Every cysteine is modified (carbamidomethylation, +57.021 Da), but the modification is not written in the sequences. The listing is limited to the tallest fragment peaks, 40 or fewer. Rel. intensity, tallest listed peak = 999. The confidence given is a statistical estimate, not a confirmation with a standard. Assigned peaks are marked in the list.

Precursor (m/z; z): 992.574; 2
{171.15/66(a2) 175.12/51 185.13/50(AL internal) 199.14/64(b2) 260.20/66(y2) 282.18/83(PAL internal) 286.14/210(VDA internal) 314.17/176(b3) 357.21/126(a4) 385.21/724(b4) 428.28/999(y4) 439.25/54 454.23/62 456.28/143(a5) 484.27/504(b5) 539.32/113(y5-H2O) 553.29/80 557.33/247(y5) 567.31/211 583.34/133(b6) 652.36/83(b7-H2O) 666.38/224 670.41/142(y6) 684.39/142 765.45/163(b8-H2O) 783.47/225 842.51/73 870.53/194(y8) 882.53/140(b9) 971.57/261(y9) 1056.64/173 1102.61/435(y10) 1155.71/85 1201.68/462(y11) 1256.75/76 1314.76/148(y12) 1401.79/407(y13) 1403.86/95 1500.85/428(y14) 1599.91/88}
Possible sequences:
1) VVDAVVSLVMTSLLEPALK (prob. 99%)
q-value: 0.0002
Residues whose order the peaks leave open: S12-L13, P16-A17, L18-K19

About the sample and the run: Digestion protease: trypsin. Note that the data were acquired on Q Exactive with HCD fragmentation.